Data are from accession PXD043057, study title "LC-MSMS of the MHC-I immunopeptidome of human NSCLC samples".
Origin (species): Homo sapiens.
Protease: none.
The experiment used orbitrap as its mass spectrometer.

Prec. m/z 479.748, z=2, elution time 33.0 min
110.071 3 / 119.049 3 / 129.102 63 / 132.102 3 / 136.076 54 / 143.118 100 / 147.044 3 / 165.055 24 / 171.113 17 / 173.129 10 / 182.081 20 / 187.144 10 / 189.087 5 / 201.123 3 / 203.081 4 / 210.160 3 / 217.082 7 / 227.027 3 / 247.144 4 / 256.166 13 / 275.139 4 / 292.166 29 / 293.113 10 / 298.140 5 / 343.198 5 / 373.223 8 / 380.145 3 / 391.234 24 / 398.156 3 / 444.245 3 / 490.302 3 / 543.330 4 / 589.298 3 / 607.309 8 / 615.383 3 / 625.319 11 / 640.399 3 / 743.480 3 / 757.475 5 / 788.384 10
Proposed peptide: AVYKVSEY
Confidence: very strong
Close rivals: n/a
Mods: none
Theoretical neutral mass: 957.4807 Da
Matched intensity: 62%
Bonds covered: 4 of 7
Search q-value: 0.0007
Taxon: Homo sapiens
Measured neutral mass: 957.481 Da
Peaks accounted for: 136.076 = immonium Y; 143.118 = a2; 171.113 = b2; 182.081 = y1; 189.087 = internal-SE-28; 217.082 = internal-SE; 292.166 = internal-YK; 293.113 = y2-18; 380.145 = y3-18; 391.234 = internal-VYK; 398.156 = y3; 444.245 = internal-KVSE; 490.302 = internal-VYKV; 543.330 = b5-18; 607.309 = y5-18; 625.319 = y5; 788.384 = y6